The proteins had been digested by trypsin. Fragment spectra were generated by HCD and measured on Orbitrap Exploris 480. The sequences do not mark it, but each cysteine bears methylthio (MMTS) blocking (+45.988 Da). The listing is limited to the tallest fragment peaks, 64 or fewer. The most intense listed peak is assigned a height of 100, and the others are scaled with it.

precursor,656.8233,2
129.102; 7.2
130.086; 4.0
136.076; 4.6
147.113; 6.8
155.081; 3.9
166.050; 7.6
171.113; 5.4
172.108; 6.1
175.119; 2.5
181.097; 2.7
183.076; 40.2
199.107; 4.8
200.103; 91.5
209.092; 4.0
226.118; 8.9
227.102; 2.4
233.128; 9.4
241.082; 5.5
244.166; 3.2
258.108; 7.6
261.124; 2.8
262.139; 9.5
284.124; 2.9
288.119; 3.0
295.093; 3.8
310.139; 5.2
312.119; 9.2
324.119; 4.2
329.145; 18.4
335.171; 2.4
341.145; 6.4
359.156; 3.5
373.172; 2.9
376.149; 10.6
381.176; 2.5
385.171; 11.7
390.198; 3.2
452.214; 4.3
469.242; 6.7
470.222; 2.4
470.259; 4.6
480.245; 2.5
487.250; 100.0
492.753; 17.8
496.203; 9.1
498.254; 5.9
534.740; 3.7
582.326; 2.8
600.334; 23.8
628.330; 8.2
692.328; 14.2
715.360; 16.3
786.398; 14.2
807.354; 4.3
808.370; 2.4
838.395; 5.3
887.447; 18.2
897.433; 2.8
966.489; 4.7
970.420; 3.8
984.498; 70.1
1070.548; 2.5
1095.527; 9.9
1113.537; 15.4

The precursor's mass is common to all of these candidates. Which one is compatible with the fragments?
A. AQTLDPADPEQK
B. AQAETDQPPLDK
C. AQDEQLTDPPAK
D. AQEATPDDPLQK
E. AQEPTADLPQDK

Choose E, AQEPTADLPQDK. Looking at matched b and y ions, we get 3 for A, 4 for B, 4 for C, 8 for D and 13 for E.

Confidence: almost certain
Fragment annotation:
129.102	y1-H2O
130.086	y1-NH3
147.113	y1
171.113	int(PT-CO)
172.108	a2
181.097	int(PT-H2O)
183.076	b2-NH3
199.107	int(PT)
200.103	b2
209.092	int(EP-H2O)
226.118	int(PQ)
227.102	int(EP)
258.108	int(QE)
262.139	y2
288.119	int(TAD)
312.119	b3-NH3
329.145	b3
341.145	int(PQD)
373.172	y3-NH3
385.171	int(PTAD)
390.198	y3
469.242	y4-H2O
470.222	y4-NH3
487.250	y4
492.753	y9++
498.254	int(PTADL)
582.326	y5-H2O
600.334	y5
715.360	y6
786.398	y7
887.447	y8
966.489	y9-H2O
984.498	y9
1095.527	y10-H2O
1113.537	y10